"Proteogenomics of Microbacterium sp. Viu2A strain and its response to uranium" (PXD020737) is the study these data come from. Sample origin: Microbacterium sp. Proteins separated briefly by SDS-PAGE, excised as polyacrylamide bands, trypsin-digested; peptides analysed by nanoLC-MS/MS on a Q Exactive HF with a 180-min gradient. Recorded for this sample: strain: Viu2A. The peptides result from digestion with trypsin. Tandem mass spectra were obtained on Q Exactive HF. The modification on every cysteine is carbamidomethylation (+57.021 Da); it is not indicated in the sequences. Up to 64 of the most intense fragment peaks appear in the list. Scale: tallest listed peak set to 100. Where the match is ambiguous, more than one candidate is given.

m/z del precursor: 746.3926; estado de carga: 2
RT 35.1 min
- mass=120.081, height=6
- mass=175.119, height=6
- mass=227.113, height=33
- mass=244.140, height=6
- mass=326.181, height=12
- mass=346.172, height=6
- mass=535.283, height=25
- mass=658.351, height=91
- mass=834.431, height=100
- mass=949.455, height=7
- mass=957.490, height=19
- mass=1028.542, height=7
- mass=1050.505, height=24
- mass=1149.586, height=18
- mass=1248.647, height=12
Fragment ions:
  175.119 y1
  535.283 y5
  834.431 y8
  949.455 y9
  1050.505 y10
  1149.586 y11
  1248.647 y12
  244.140 b2
  658.351 b6
  957.490 b9
  1028.542 b10
  346.172 y3-NH3
  227.113 b2-NH3
  326.181 b3-NH3
Ranking:
- SRVVTDGIEATTSR (99%)
Calculated monoisotopic mass: 1490.7689 Da
Backbone bonds with an ion: 8 of 13
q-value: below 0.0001
Observed mass: 1490.771 Da